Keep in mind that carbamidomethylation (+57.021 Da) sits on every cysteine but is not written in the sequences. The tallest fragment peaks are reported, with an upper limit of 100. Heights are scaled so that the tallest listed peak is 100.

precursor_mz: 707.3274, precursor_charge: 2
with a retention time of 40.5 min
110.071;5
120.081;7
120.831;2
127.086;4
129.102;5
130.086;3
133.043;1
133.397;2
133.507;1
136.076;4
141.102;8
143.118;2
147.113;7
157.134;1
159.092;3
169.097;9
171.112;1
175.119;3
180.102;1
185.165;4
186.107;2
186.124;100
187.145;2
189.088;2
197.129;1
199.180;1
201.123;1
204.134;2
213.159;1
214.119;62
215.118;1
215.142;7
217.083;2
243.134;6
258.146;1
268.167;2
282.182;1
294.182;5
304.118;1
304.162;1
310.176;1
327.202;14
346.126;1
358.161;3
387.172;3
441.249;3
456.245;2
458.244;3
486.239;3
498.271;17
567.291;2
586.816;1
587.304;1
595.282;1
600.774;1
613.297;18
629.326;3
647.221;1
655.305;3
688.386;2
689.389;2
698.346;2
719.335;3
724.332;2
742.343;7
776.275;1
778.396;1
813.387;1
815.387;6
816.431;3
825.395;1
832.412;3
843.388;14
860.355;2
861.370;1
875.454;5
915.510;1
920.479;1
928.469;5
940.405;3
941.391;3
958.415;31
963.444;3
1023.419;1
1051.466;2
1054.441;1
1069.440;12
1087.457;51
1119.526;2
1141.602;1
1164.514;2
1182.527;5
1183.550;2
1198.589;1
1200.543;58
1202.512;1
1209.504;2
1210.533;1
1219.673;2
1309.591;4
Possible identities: {"NVIEDTEN(deam)GFFK": "99%"}
PTMs: deamidation on N8
Molecular formula: C63H92N14O23
Theoretical neutral mass: 1412.6460 Da
Error: -4.0 ppm
Bond coverage: 10 of 11
Labelled peaks: 147.113 y_1 +K; 294.182 y_2 +F; 441.249 y_3 +F; 498.271 y_4 +G; 613.297 y_5 +N(deam); 742.343 y_6 +E; 843.388 y_7 +T; 958.415 y_8 +D; 1087.457 y_9 +E; 1200.543 y_10 +I; 600.774 y_10++; 214.119 b_2 +NV; 327.202 b_3 +I; 456.245 b_4 +E; 129.102 y_1-H2O; 130.086 y_1-NH3; 724.332 y_6-H2O; 940.405 y_8-H2O; 941.391 y_8-NH3; 1069.440 y_9-H2O; 1182.527 y_10-H2O; 310.176 b_3-NH3; 186.124 a_2; 185.165 int(VI-CO); 189.088 int(DT-CO); 213.159 int(VI); 217.083 int(DT); 243.134 int(IE); 346.126 int(EDT); 358.161 int(IED); 120.081 Imm-F

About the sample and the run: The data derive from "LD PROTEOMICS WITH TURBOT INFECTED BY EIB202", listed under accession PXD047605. The sample was prepared from Scophthalmus maximus. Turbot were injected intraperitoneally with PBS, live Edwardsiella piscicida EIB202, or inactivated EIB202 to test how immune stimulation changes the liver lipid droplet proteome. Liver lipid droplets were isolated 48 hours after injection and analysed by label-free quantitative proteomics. The sample: material: liver lipid droplets; time: 48 hours post-injection; treatment: PBS injection (control). The protease here was trypsin. Tandem mass spectra were obtained on Q Exactive HF by means of HCD fragmentation.